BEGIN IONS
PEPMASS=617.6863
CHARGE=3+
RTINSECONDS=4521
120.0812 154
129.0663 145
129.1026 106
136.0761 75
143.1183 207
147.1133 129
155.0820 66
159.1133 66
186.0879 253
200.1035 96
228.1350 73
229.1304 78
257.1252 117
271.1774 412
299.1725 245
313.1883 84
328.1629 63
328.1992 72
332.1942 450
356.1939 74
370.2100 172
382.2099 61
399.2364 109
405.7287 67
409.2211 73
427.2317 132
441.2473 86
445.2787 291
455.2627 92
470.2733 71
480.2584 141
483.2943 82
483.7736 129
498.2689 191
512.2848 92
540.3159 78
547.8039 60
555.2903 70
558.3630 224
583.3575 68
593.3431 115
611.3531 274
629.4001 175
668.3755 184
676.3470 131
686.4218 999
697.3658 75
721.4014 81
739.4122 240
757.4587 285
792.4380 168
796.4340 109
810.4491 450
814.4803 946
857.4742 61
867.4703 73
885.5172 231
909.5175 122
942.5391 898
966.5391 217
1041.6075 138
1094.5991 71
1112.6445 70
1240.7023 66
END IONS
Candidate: GAGIGAAIGAAVGAGAGALIGQK (0.99)
Chemical formula: C80H139N25O25; Intensity explained: 81%; Measured neutral mass: 1850.037 Da; Residues the ladder does not order: G1-A2, G21-Q22
Annotated peaks:
y7: 686.4218
y9: 814.4803
y11: 942.5391
y3: 332.1942
b11: 810.4491
a4: 271.1774
y4: 445.2787
y8: 757.4587
b8: 611.3531
b3: 186.0879
b4: 299.1725
b10: 739.4122
y10: 885.5172
y5: 558.3630
b13: 966.5391
b7: 498.2689
b9: 668.3755
y6: 629.4001
b11-H2O: 792.4380
b2: 129.0663
b7-H2O: 480.2584
y12: 1041.6075
b6: 427.2317
y1: 147.1133
b12: 909.5175
int GAGA: 257.1252
b8-H2O: 593.3431
a6: 399.2364
y1-H2O: 129.1026
int GAA: 200.1035
int IGAA: 313.1883
b10-H2O: 721.4014
b5: 356.1939
b6-H2O: 409.2211
int GIG: 228.1350
a5: 328.1992
a7: 470.2733
b15: 1094.5991
y13: 1112.6445
a8: 583.3575
y15: 1240.7023

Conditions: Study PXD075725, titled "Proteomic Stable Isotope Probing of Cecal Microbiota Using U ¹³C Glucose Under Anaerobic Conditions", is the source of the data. Experimental condition: organism: mouse cecal microbiota; treatment: 100% U-13C glucose labelling; medium: deoxygenated M9 medium with 0.3 g/L sodium thioglycolate; setting: anaerobic incubation. Enzymatic digestion was performed using trypsin. The measurements used Orbitrap Fusion Lumos as the mass spectrometer and HCD for fragmentation.